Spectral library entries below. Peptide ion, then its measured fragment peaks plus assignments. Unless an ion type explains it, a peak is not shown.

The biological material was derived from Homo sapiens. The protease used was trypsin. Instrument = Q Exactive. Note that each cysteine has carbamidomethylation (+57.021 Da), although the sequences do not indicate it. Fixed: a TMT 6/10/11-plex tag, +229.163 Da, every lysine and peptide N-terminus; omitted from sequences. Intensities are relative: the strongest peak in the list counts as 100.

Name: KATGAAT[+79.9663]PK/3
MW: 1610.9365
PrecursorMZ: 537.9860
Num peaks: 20
230.170 89 intact tag
237.167 7 y2++
294.217 12 b1++
329.736 9 b2++
376.275 28 y1
380.260 17 b3++
408.771 26 b4++
444.289 40 b5++
473.328 100 y2
479.807 27 b6++
505.327 64 prec-H3PO4+++
521.326 62 b7-H3PO4++
556.365 9 y3-H3PO4
587.426 12 b1
627.402 10 y4-H3PO4
658.466 6 b2
859.579 9 a5
887.572 9 b5
958.607 8 b6
1041.641 10 b7-H3PO4
Match probability: 0.99

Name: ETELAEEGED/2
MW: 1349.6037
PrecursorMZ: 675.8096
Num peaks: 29
134.045 14 y1
159.076 19 int(EG-CO)
169.060 9 int(EG-H2O)
173.092 4 int(AE-CO)
187.071 30 int(EG)
201.087 8 int(AE)
213.087 4 int(TE-H2O)
230.170 20 intact tag
231.097 4 int(TE)
241.081 15 int(EE-H2O)
245.076 22 y2-H2O
259.092 4 int(EE)
331.217 7 a1
359.212 17 b1
432.265 4 a2
442.251 3 b2-H2O
460.260 14 b2
561.307 19 a3
571.292 6 b3-H2O
589.302 100 b3
684.379 3 b4-H2O
702.385 75 b4
745.429 6 a5
773.423 52 b5
874.470 9 a6
884.455 2 b6-H2O
902.465 30 b6
1031.515 5 b7
1088.529 3 b8
Match probability: 0.99